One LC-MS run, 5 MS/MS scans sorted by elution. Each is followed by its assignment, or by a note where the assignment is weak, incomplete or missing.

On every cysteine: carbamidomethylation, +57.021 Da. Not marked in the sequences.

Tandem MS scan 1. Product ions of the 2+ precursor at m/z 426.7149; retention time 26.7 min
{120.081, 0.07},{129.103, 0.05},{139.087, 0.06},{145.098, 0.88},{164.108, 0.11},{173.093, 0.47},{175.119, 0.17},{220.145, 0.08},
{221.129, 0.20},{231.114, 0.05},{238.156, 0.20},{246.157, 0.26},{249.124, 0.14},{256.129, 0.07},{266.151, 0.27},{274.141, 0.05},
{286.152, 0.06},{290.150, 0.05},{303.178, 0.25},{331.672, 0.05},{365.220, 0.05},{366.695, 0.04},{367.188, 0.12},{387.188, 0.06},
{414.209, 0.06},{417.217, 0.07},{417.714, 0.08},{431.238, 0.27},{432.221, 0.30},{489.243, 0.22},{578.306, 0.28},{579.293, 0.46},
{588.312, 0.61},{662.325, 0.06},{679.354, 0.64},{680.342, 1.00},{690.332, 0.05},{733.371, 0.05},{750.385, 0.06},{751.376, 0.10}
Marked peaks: 175.119 [y1], 303.178 [y2], 432.221 [y3], 579.293 [y4], 290.150 [y4^2], 680.342 [y5], 751.376 [y6], 173.093 [b2], 274.141 [b3], 286.152 [y2-NH3], 414.209 [y3-H2O], 662.325 [y5-H2O], 331.672 [y5-H2O^2], 733.371 [y6-H2O], 367.188 [y6-H2O^2], 256.129 [b3-H2O], 145.098 [a2], 417.714 [parent-H2O^2], 221.129 [internal TF-CO], 231.114 [internal TF-H2O], 249.124 [internal TF], 120.081 [immonium F]
Best match: TATFQ(+0.98)QR (confidence 98%)

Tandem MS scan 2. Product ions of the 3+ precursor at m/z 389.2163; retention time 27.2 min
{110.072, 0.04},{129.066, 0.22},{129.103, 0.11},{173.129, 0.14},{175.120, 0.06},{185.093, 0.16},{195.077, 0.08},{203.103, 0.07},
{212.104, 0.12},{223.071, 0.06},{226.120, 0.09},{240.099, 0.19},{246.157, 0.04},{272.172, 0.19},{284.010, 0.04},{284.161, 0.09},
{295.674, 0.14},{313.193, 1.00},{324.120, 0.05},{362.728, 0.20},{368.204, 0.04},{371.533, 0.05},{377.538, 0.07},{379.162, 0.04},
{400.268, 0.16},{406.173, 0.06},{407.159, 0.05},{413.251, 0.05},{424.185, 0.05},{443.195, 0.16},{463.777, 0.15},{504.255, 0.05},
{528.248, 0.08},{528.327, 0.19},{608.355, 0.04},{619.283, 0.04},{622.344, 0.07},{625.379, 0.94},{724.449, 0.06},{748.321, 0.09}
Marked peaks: 175.120 [y1], 272.172 [y2], 400.268 [y3], 528.327 [y4], 625.379 [y5], 313.193 [y5^2], 724.449 [y6], 362.728 [y6^2], 413.251 [y7^2], 463.777 [y8^2], 240.099 [b2], 608.355 [y5-NH3], 223.071 [b2-NH3], 324.120 [b3-NH3], 424.185 [b4-H2O], 212.104 [a2], 185.093 [internal TT-H2O], 203.103 [internal TT], 226.120 [internal PQ]
Best match: (-17.03)-QQTTVPQKPR (confidence 99%)

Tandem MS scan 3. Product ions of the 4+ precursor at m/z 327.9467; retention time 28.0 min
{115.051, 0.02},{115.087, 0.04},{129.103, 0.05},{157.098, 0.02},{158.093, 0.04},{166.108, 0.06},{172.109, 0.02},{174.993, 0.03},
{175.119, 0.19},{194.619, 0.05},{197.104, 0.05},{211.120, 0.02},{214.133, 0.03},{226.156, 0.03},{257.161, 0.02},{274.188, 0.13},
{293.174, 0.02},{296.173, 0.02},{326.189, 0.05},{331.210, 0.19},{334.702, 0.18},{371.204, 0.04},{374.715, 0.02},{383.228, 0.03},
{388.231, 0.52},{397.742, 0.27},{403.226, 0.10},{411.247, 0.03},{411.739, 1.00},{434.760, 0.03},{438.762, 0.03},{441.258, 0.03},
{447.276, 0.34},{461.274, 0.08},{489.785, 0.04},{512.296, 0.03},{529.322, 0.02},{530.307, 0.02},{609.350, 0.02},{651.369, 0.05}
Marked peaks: 175.119 [y1], 274.188 [y2], 331.210 [y3], 166.108 [y3^2], 388.231 [y4], 194.619 [y4^2], 434.760 [y9^2], 214.133 [b2], 441.258 [b4], 512.296 [b5], 334.702 [b6^2], 383.228 [b7^2], 411.739 [b8^2], 461.274 [b9^2], 489.785 [b10^2], 158.093 [y1-NH3], 257.161 [y2-NH3], 371.204 [y4-NH3], 197.104 [b2-NH3], 651.369 [b6-NH3], 326.189 [b6-NH3^2], 374.715 [b7-NH3^2], 403.226 [b8-NH3^2], 115.051 [internal GG], 129.103 [internal GV-CO], 157.098 [internal GV]
Best match: GRLNARPGVGGVR (confidence 99%)

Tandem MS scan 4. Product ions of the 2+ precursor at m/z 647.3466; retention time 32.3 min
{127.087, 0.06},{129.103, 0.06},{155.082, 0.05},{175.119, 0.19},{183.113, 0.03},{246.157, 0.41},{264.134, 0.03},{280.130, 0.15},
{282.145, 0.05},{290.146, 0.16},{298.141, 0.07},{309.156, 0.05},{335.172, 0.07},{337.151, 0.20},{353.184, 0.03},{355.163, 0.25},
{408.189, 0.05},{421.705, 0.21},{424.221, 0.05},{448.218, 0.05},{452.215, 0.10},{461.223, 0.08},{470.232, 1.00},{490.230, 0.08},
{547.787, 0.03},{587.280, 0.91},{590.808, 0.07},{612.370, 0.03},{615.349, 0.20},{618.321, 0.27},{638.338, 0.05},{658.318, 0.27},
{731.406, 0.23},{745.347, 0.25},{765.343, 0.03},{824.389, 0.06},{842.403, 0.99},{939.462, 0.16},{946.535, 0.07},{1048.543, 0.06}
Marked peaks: 939.462 [y9], 129.103 [y1-H2O], 638.338 [parent-H2O^2]
Best match: (+42.01)-RRPPSPEPSTK (confidence 60%); another sequence or form (confidence 40%)

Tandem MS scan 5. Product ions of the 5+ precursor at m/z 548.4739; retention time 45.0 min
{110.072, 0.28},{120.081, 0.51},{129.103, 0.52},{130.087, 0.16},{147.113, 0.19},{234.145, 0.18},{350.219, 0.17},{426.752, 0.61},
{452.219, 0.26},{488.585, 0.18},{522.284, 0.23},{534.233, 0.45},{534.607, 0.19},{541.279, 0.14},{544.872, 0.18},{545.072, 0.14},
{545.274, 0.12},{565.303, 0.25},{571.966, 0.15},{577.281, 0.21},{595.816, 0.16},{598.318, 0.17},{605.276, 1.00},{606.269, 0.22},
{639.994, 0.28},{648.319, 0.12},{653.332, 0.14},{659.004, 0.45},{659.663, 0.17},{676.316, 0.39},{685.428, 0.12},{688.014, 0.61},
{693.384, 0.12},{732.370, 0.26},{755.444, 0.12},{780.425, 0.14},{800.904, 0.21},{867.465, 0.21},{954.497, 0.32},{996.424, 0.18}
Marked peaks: 147.113 [y1], 234.145 [y2], 452.219 [y4], 565.303 [y5], 780.425 [y7], 867.465 [y8], 954.497 [y9], 598.318 [y12^2], 732.370 [y14^2], 488.585 [y14^3], 800.904 [y15^2], 571.966 [y16^3], 639.994 [y18^3], 659.004 [y19^3], 688.014 [y20^3], 129.103 [y1-H2O], 130.087 [y1-NH3], 544.872 [parent-H2O^5], 545.072 [parent-NH3^5], 110.072 [immonium H], 120.081 [immonium F], 545.274 [parent-NH3^5 M+1]
Best match: QMKFAASGGFLHHMAGLSSSKLSMSK (confidence 90%)

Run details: Organism of origin: Homo sapiens. The digesting enzyme was trypsin. Fragmentation used: HCD.